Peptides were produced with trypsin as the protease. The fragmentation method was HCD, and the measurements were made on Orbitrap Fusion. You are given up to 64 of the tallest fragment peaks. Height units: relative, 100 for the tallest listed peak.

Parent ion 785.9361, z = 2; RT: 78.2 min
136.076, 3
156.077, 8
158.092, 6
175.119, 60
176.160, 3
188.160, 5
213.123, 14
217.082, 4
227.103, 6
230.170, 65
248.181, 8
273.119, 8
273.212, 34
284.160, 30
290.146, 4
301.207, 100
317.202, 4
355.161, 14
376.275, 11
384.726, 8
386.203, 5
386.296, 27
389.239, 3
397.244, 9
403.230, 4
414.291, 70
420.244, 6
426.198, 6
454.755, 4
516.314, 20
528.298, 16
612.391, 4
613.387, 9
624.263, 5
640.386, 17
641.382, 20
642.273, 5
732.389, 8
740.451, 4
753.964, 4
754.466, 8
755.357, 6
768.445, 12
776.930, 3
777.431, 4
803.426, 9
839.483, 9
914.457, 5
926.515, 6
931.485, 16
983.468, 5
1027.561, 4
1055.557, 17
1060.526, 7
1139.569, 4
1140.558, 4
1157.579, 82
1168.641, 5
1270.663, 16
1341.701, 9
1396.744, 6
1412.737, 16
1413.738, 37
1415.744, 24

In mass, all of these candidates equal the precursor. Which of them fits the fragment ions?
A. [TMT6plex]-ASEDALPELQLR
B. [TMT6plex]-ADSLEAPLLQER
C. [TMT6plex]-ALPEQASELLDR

C

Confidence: 99%
Matched peaks:
m/z 158.092: y1-NH3
m/z 175.119: y1
m/z 217.082: internal-SE
m/z 227.103: internal-PE
m/z 230.170: tag ion
m/z 273.119: y2-NH3
m/z 273.212: a1
m/z 290.146: y2
m/z 301.207: b1
m/z 355.161: internal-PEQ
m/z 386.203: y3-NH3
m/z 386.296: a2
m/z 403.230: y3
m/z 414.291: b2
m/z 426.198: internal-PEQA
m/z 516.314: y4
m/z 612.391: a4
m/z 640.386: b4
m/z 642.273: internal-PEQASE
m/z 732.389: y6
m/z 740.451: a5
m/z 768.445: b5
m/z 776.930: precursor-H2O^2
m/z 777.431: precursor-H2O^2 iso1
m/z 803.426: y7
m/z 839.483: b6
m/z 914.457: y8-NH3
m/z 926.515: b7
m/z 931.485: y8
m/z 1027.561: a8
m/z 1055.557: b8
m/z 1060.526: y9
m/z 1139.569: y10-H2O
m/z 1140.558: y10-NH3
m/z 1157.579: y10
m/z 1168.641: b9
m/z 1270.663: y11
m/z 1396.744: b11